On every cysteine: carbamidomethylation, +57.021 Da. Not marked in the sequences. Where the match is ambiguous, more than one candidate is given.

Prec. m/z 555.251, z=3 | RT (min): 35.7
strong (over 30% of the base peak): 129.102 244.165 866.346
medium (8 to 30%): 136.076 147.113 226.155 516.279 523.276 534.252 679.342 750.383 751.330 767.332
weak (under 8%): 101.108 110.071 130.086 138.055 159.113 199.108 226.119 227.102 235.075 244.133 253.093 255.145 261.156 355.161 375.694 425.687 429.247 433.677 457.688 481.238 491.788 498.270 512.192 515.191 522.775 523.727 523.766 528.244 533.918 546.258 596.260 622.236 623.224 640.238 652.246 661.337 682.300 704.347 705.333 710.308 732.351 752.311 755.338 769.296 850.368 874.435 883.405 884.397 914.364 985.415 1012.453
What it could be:
#1 KGGSVSYAM(ox)GNDGYNK - firm
Calculated monoisotopic mass: 1662.7308 Da | Matched intensity: 41% | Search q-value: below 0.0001 | Residues whose order the peaks leave open: K1-V5, G13-Y14
Peak identities:
- 129.102: y1-H2O
- 136.076: imm(Y)
- 767.332: y7
- 750.383: b8
- 147.113: y1
- 679.342: b7
- 516.279: b6
- 534.252: prec-CH4SO^3 M+1
- 914.364: y8
- 481.238: y4
- 533.918: prec-CH4SO^3
- 130.086: y1-NH3
- 498.270: b6-H2O
- 261.156: y2
- 425.687: y8-CH4SO^2
- 596.260: y5
- 375.694: b8^2
- 457.688: y8^2
- 850.368: y8-CH4SO
- 710.308: y6
- 244.133: y2-NH3
- 226.119: b3-NH3
- 429.247: b5
- 985.415: y9
- 661.337: b7-H2O
- 101.108: a1

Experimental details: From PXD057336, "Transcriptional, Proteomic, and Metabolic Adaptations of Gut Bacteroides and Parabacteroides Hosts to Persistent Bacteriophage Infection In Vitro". The sample was digested using trypsin. Data were collected with HCD fragmentation on Orbitrap Exploris 480.